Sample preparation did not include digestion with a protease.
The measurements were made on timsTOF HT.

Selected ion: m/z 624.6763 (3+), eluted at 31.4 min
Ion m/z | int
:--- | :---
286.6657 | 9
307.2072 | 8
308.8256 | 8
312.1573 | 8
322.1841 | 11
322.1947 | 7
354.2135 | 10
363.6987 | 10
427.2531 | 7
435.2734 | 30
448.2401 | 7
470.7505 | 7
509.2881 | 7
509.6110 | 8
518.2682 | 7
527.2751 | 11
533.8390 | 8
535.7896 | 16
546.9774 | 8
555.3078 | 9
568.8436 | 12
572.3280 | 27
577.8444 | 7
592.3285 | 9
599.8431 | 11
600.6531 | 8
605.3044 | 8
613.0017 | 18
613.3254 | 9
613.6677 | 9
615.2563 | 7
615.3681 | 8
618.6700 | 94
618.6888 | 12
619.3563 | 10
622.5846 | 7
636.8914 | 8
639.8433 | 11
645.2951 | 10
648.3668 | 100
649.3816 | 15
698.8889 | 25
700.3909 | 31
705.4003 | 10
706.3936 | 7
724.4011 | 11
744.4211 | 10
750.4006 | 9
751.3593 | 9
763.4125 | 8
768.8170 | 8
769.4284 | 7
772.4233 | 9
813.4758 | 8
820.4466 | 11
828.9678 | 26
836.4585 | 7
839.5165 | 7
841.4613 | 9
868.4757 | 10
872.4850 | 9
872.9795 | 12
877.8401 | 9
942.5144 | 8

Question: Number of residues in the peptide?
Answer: Residues: 15.

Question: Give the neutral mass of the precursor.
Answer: The value is 1871.007 Da, the product of (m/z − 1.00728) and 3.

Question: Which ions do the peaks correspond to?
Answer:
y2 +FR	322.1841
y3 +L	435.2734
y4 +H	572.3280
y4 2+	286.6657
y5 +Q	700.3909
y6 +I	813.4758
y7 +E	942.5144
y8 2+ +Q	535.7896
y9 2+ +K	599.8431
y10 2+ +P	648.3668
y11 2+ +T	698.8889
y12 2+ +F	772.4233
y13 2+ +L	828.9678
y14 2+ +S	872.4850
y4-NH3	555.3078
y8-NH3 2+	527.2751
y10-NH3 2+	639.8433
y12-H2O 2+	763.4125
y13-NH3 2+	820.4466
b3-NH3	312.1573
p-H2O 3+	618.6700
PKQ internal	354.2135
PKQEIQ internal	724.4011
y14 2+ isotope	872.9795

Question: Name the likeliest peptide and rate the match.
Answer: QSLFTPKQEIQHLFR 99%

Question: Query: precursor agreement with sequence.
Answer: Expected m/z 624.6757; deviation +0.9 ppm.

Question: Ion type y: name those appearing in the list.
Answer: y2, y3, y4, y5, y6, y7, y8, y9, y10, y11, y12, y13 and y14.

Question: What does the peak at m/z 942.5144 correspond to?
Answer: You are looking at y7 at m/z 942.5144, which corresponds to the last 7 residues (EIQHLFR), charge 1+.

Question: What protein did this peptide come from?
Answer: Dolichyl-diphosphooligosaccharide--protein glycosyltransferase subunit 2 (Rpn2, Q9DBG6), residues 517 to 531.